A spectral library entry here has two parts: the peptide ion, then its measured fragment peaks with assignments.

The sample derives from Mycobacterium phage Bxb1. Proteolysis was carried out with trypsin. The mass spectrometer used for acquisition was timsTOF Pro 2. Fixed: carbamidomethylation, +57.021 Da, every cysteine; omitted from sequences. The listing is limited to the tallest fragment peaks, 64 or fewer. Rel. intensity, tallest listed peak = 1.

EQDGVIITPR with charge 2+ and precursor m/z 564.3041
BEGIN PEAKS
240.095=0.05 [b2-H2O]
272.167=0.03 [y2]
329.191=0.03
338.100=0.03
338.578=0.01
355.120=0.10 [b3-H2O]
372.186=0.02
373.131=0.03 [b3]
373.216=0.20 [y3]
383.153=0.02
393.135=0.02
395.117=0.04
412.143=0.27 [b4-H2O]
412.750=0.14
421.753=0.04
430.154=0.03 [b4]
440.724=0.01
447.195=0.02
448.183=0.03
450.186=0.02
459.258=0.02
465.206=0.08
466.201=0.07
468.288=0.02 [y4-H2O]
472.285=0.22
472.454=0.02
483.217=0.32
485.202=0.01
486.300=0.50 [y4]
491.271=0.03 [y9-NH3 2+]
493.204=0.01
494.182=0.02
497.242=0.02
498.298=0.02
499.788=0.03 [y9 2+]
501.233=0.02
511.212=0.20 [b5-H2O]
513.194=0.02
516.253=0.01
516.293=0.02
529.225=0.04 [b5]
546.781=0.08
546.787=0.06
555.793=0.04 [precursor-NH3 2+]
571.347=0.11
597.297=0.03
599.383=1.00 [y5]
607.270=0.06
624.295=0.05 [b6-H2O]
642.312=0.04 [b6]
664.367=0.01
672.402=0.36
698.452=0.09 [y6]
699.455=0.10
710.367=0.01
725.423=0.03
743.437=0.09
755.390=0.05 [b7]
755.473=0.19 [y7]
757.473=0.03
842.506=0.03
870.500=0.52 [y8]
937.512=0.03
981.532=0.04 [y9-NH3]
END PEAKS
ID confidence: 0.99

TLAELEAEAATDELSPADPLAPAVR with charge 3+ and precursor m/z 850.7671
BEGIN PEAKS
215.139=0.05 [b2]
284.123=0.10 [internal-PAD]
346.120=0.08 [internal-TDE]
362.227=0.09 [y7 2+]
371.154=0.11 [internal-SPAD]
415.217=0.14 [b4]
442.275=0.36 [y4]
459.207=0.05 [internal-TDEL]
472.202=0.08
494.250=0.07
500.302=0.05 [a5]
503.785=1.00 [y10 2+]
513.311=0.13 [y5]
528.298=0.05 [b5]
529.292=0.06
541.772=0.09
546.233=0.08
547.301=0.31 [y11 2+]
547.804=0.31 [y11 2+ isotope]
581.286=0.05
599.277=0.07
603.841=0.04 [y12 2+]
615.295=0.06
639.333=0.09 [b6-H2O]
657.342=0.18 [b6]
660.276=0.04
664.310=0.04
664.811=0.05
666.304=0.07
672.807=0.21
688.282=0.05
689.323=0.04
723.449=0.76 [y7]
728.379=0.15 [b7]
729.356=0.48
772.868=0.23
787.355=0.05
787.371=0.07
787.387=0.04
817.315=0.05
817.354=0.06
838.472=0.16 [y8]
844.766=0.05 [precursor-H2O 3+]
847.430=0.05 [y17 2+]
857.423=0.16 [b8]
909.515=0.09 [y9]
911.448=0.05
928.457=0.14 [b9]
930.407=0.04
947.987=0.04
999.495=0.17 [b10]
1000.397=0.04
1003.497=0.06
1006.562=0.83 [y10]
1017.433=0.05
1019.991=0.07
1055.519=0.06
1060.550=0.04
1093.594=0.24 [y11]
1100.557=0.09
1101.545=0.04
1344.615=0.17 [b13]
1458.703=0.04
1544.723=0.07 [b15]
END PEAKS
ID confidence: 0.99